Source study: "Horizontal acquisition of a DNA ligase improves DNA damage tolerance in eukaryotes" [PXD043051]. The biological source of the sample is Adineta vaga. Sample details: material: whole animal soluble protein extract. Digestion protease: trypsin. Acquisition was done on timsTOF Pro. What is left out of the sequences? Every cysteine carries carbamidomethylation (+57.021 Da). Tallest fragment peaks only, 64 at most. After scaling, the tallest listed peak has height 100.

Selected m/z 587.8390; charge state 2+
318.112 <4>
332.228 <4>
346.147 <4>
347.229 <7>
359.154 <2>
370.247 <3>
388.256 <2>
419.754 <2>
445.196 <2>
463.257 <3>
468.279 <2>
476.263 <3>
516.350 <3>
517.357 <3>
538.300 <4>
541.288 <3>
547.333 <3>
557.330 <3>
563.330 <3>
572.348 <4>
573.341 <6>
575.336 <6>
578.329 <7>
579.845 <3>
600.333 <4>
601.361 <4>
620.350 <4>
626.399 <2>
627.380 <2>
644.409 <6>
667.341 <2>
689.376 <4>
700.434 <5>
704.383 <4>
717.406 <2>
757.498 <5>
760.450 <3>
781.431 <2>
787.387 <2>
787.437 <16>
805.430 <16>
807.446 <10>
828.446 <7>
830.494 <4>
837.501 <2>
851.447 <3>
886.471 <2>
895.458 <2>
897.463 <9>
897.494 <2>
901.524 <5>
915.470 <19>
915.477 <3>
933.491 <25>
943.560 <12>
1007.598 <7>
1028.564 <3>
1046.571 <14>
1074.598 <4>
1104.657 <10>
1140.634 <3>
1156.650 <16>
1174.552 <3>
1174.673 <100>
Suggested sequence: KLQTELDSLK (firm)
Modified residues: none
Molecular formula: C51H91N13O18
Theoretical neutral mass: 1173.6605 Da
Error: +2.5 ppm
Share of listed intensity explained: 48%
Cleavages seen: 8 of 9
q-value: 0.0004
Matched peaks:
p: 1174.67
y8: 933.49
y7: 805.43
y9: 1046.57
b8-H2O: 897.46
b7: 828.45
y3: 347.23
y5: 575.34
b5: 600.33
y6: 704.38
b3: 370.25
b8: 915.48
b9: 1028.56
y5-H2O: 557.33
int ELDS: 445.20
int QTE: 359.15